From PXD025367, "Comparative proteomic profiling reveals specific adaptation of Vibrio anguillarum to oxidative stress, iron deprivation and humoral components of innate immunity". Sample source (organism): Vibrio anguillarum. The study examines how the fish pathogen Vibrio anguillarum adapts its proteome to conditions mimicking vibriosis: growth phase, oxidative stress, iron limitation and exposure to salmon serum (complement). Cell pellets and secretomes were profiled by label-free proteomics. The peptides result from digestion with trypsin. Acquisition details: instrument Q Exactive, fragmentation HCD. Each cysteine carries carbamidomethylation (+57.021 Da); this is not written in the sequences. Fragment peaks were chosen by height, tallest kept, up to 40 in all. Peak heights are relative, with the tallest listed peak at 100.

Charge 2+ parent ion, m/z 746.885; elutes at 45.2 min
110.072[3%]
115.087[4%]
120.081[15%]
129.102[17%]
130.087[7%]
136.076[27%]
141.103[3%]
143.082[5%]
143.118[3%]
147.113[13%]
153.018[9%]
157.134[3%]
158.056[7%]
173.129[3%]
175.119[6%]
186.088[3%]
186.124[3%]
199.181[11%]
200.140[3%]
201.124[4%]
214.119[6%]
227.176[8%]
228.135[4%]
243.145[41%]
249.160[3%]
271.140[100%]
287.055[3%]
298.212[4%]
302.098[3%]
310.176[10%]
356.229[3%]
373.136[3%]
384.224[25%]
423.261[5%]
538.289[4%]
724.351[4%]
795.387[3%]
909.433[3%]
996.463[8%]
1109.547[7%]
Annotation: y1-H2O = 129.102; y1-NH3 = 130.087; imm(Y) = 136.076; y1 = 147.113; b2 = 158.056; internal-LS-CO = 173.129; internal-NA = 186.088; internal-LI-CO = 199.181; internal-LS = 201.124; internal-LI = 227.176; a3 = 243.145; b3 = 271.140; internal-GED = 302.098; y2 = 310.176; a4 = 356.229; internal-AGED = 373.136; b4 = 384.224; y3 = 423.261; y4 = 538.289; y6 = 724.351; y7 = 795.387; y8 = 909.433; y9 = 996.463; y10 = 1109.547
Leading candidate: (+43.01)-GGLILSNAGEDLYK 0.90
Formula: C65H105N17O23 | Theoretical neutral mass: 1491.7569 Da | Share of listed intensity explained: 81% | Protein match: Serine hydroxymethyltransferase (glyA, A0ABD4QW97) | Taxon: Vibrio anguillarum | Precursor neutral mass: 1491.755 Da | Order not shown by the fragments: G1-G2, G9-E10